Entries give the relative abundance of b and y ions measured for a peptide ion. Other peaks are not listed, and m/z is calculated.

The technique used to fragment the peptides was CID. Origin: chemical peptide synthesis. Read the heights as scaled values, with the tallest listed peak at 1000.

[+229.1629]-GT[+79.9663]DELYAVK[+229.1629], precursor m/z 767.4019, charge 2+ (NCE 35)
BEGIN PEAKS
> 287.192 , 40 (b1)
> 376.276 , 400 (y1)
> 468.206 , 140 (b2)
> 475.344 , 140 (y2)
> 476.289 , 30 (y6^2+)
> 546.381 , 250 (y3)
> 583.233 , 400 (b3)
> 709.445 , 1000 (y4)
> 712.275 , 180 (b4)
> 822.529 , 240 (y5)
> 825.359 , 240 (b5)
> 951.571 , 570 (y6)
> 988.423 , 170 (b6)
> 1059.460 , 120 (b7)
> 1066.598 , 800 (y7)
> 1158.528 , 220 (b8)
END PEAKS

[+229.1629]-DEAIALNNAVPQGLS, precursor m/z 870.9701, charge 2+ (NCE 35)
BEGIN PEAKS
> 501.267 , 630 (y5)
> 600.335 , 50 (y6)
> 658.361 , 60 (b4)
> 729.398 , 30 (b5)
> 785.415 , 20 (y8)
> 842.482 , 100 (b6)
> 899.458 , 40 (y9)
> 956.525 , 20 (b7)
> 1012.542 , 20 (y10)
> 1083.579 , 30 (y11)
> 1141.605 , 50 (b9)
> 1240.673 , 1000 (b10)
END PEAKS

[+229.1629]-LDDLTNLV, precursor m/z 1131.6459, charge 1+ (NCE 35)
BEGIN PEAKS
> 343.254 , 20 (b1)
> 458.281 , 160 (b2)
> 573.308 , 460 (b3)
> 686.392 , 180 (b4)
> 787.440 , 190 (b5)
> 901.483 , 530 (b6)
> 1014.567 , 1000 (b7)
END PEAKS

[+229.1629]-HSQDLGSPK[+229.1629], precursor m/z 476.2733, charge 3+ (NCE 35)
BEGIN PEAKS
> 227.634 , 33 (b2^2+)
> 237.168 , 637 (y2^2+)
> 280.684 , 154 (y3^2+)
> 291.664 , 77 (b3^2+)
> 309.195 , 22 (y4^2+)
> 349.177 , 593 (b4^2+)
> 365.737 , 22 (y5^2+)
> 367.229 , 66 (b1)
> 376.276 , 539 (y1)
> 405.719 , 539 (b5^2+)
> 423.250 , 66 (y6^2+)
> 434.230 , 1000 (b6^2+)
> 454.261 , 209 (b2)
> 473.328 , 110 (y2)
> 487.279 , 33 (y7^2+)
> 526.272 , 66 (b8^2+)
> 530.795 , 55 (y8^2+)
> 560.361 , 198 (y3)
> 582.320 , 99 (b3)
> 617.382 , 517 (y4)
> 697.347 , 198 (b4)
> 730.466 , 33 (y5)
> 810.431 , 77 (b5)
> 845.493 , 22 (y6)
> 867.452 , 66 (b6)
> 954.484 , 121 (b7)
END PEAKS

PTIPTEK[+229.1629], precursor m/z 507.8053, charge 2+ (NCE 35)
BEGIN PEAKS
> 199.108 , 50 (b2)
> 312.192 , 100 (b3)
> 352.213 , 160 (y4^2+)
> 376.276 , 60 (y1)
> 409.245 , 190 (b4)
> 606.366 , 40 (y3)
> 639.335 , 20 (b6)
> 703.419 , 1000 (y4)
> 816.503 , 50 (y5)
END PEAKS

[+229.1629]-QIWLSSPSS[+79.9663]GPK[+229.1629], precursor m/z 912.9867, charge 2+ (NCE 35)
BEGIN PEAKS
> 358.229 , 70 (b1)
> 376.276 , 130 (y1)
> 471.313 , 60 (b2)
> 473.328 , 80 (y2)
> 530.350 , 120 (y3)
> 584.794 , 10 (y9^2+)
> 657.392 , 80 (b3)
> 677.834 , 20 (y10^2+)
> 697.348 , 10 (y4)
> 734.376 , 10 (y11^2+)
> 770.476 , 130 (b4)
> 784.380 , 80 (y5)
> 857.508 , 190 (b5)
> 881.433 , 1000 (y6)
> 944.540 , 90 (b6)
> 968.465 , 20 (y7)
> 1041.593 , 20 (b7)
> 1055.497 , 40 (y8)
> 1128.625 , 10 (b8)
> 1168.581 , 30 (y9)
> 1352.645 , 30 (b10)
> 1354.661 , 20 (y10)
> 1449.698 , 40 (b11)
> 1467.745 , 10 (y11)
END PEAKS

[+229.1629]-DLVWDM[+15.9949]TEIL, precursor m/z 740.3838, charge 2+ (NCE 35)
BEGIN PEAKS
> 245.186 , 125 (y2)
> 345.197 , 42 (b1)
> 458.281 , 83 (b2)
> 475.276 , 83 (y4)
> 557.350 , 625 (b3)
> 743.429 , 83 (b4)
> 858.456 , 125 (b5)
> 923.418 , 250 (y7)
> 1005.491 , 333 (b6)
> 1106.539 , 83 (b7)
> 1235.582 , 1000 (b8)
END PEAKS

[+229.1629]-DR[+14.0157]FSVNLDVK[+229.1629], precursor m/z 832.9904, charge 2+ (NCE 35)
BEGIN PEAKS
> 345.197 , 60 (b1)
> 376.276 , 320 (y1)
> 458.787 , 60 (y6^2+)
> 475.344 , 980 (y2)
> 515.314 , 30 (b2)
> 590.371 , 60 (y3)
> 595.822 , 90 (b8^2+)
> 645.356 , 50 (b9^2+)
> 660.896 , 460 (y9^2+)
> 662.382 , 40 (b3)
> 703.455 , 30 (y4)
> 749.414 , 20 (b4)
> 817.498 , 280 (y5)
> 848.483 , 250 (b5)
> 916.567 , 20 (y6)
> 962.526 , 30 (b6)
> 1003.599 , 50 (y7)
> 1075.610 , 30 (b7)
> 1150.667 , 70 (y8)
> 1190.637 , 1000 (b8)
> 1289.705 , 130 (b9)
> 1320.784 , 20 (y9)
END PEAKS

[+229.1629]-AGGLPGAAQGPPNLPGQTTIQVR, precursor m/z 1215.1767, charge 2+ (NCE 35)
BEGIN PEAKS
> 358.229 , 30 (b2)
> 402.246 , 20 (y3)
> 415.250 , 230 (b3)
> 515.330 , 40 (y4)
> 528.334 , 450 (b4)
> 616.378 , 60 (y5)
> 625.387 , 20 (b5)
> 682.409 , 140 (b6)
> 710.899 , 80 (y13^2+)
> 717.425 , 70 (y6)
> 753.446 , 270 (b7)
> 803.439 , 10 (y15^2+)
> 824.483 , 180 (b8)
> 845.484 , 30 (y7)
> 902.505 , 60 (y8)
> 902.987 , 70 (y18^2+)
> 951.513 , 340 (y19^2+)
> 952.541 , 430 (b9)
> 999.558 , 1000 (y9)
> 1008.055 , 40 (y20^2+)
> 1009.563 , 310 (b10)
> 1036.566 , 30 (y21^2+)
> 1065.077 , 10 (y22^2+)
> 1106.616 , 40 (b11)
> 1112.642 , 200 (y10)
> 1203.668 , 10 (b12)
> 1317.711 , 220 (b13)
> 1323.738 , 100 (y12)
> 1420.791 , 690 (y13)
> 1430.795 , 540 (b14)
> 1477.812 , 700 (y14)
> 1527.848 , 20 (b15)
> 1584.870 , 30 (b16)
> 1605.871 , 180 (y15)
> 1676.908 , 230 (y16)
> 1712.928 , 50 (b17)
> 1747.945 , 40 (y17)
> 1804.966 , 70 (y18)
> 1813.976 , 30 (b18)
> 1902.019 , 580 (y19)
END PEAKS

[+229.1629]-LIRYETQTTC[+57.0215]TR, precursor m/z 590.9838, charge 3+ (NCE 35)
BEGIN PEAKS
> 175.119 , 177 (y1)
> 276.167 , 177 (y2)
> 306.723 , 471 (b3^2+)
> 343.254 , 294 (b1)
> 388.255 , 118 (b4^2+)
> 434.203 , 118 (y7^2+)
> 436.197 , 294 (y3)
> 452.776 , 647 (b5^2+)
> 456.338 , 294 (b2)
> 503.300 , 235 (b6^2+)
> 537.245 , 588 (y4)
> 567.329 , 882 (b7^2+)
> 580.256 , 235 (y9^2+)
> 612.439 , 59 (b3)
> 617.853 , 471 (b8^2+)
> 638.293 , 1000 (y5)
> 658.307 , 118 (y10^2+)
> 668.377 , 882 (b9^2+)
> 714.849 , 294 (y11^2+)
> 748.392 , 941 (b10^2+)
> 766.351 , 412 (y6)
> 798.916 , 529 (b11^2+)
> 867.399 , 824 (y7)
> 996.441 , 118 (y8)
> 1159.505 , 118 (y9)
END PEAKS

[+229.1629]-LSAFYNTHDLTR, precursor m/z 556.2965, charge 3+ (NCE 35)
BEGIN PEAKS
> 175.119 , 122 (y1)
> 276.167 , 82 (y2)
> 321.172 , 388 (y5^2+)
> 343.254 , 82 (b1)
> 371.696 , 326 (y6^2+)
> 389.251 , 367 (y3)
> 428.717 , 163 (y7^2+)
> 430.286 , 61 (b2)
> 501.323 , 449 (b3)
> 504.278 , 877 (y4)
> 510.249 , 326 (y8^2+)
> 582.306 , 143 (b8^2+)
> 583.783 , 61 (y9^2+)
> 619.302 , 41 (y10^2+)
> 639.819 , 592 (b9^2+)
> 641.337 , 816 (y5)
> 648.392 , 1000 (b4)
> 662.818 , 61 (y11^2+)
> 696.361 , 122 (b10^2+)
> 742.384 , 367 (y6)
> 746.885 , 245 (b11^2+)
> 811.455 , 326 (b5)
> 856.427 , 265 (y7)
> 925.498 , 184 (b6)
> 1019.490 , 61 (y8)
> 1026.546 , 163 (b7)
END PEAKS

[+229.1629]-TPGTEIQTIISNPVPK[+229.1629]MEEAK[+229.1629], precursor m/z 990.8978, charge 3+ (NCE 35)
BEGIN PEAKS
> 331.218 , 133 (b1)
> 376.276 , 133 (y1)
> 447.313 , 111 (y2)
> 576.355 , 244 (y3)
> 586.340 , 156 (b4)
> 645.878 , 844 (y7^2+)
> 695.412 , 44 (y8^2+)
> 705.398 , 67 (y4)
> 715.382 , 333 (b5)
> 743.939 , 689 (y9^2+)
> 800.960 , 178 (y10^2+)
> 828.466 , 267 (b6)
> 836.439 , 111 (y5)
> 844.476 , 378 (y11^2+)
> 901.018 , 156 (y12^2+)
> 956.525 , 156 (b7)
> 957.560 , 267 (y13^2+)
> 1008.084 , 111 (y14^2+)
> 1057.573 , 178 (b8)
> 1068.127 , 67 (b16^2+)
> 1072.114 , 133 (y15^2+)
> 1128.656 , 133 (y16^2+)
> 1133.648 , 111 (b17^2+)
> 1170.657 , 178 (b9)
> 1193.696 , 89 (y6)
> 1198.169 , 67 (b18^2+)
> 1243.701 , 44 (y18^2+)
> 1262.690 , 156 (b19^2+)
> 1272.211 , 44 (y19^2+)
> 1283.741 , 156 (b10)
> 1290.749 , 1000 (y7)
> 1298.209 , 44 (b20^2+)
> 1320.738 , 622 (y20^2+)
> 1370.773 , 111 (b11)
> 1389.818 , 89 (y8)
> 1484.816 , 133 (b12)
> 1486.870 , 311 (y9)
> 1600.913 , 44 (y10)
> 1680.937 , 89 (b14)
> 1687.945 , 89 (y11)
> 1801.029 , 44 (y12)
END PEAKS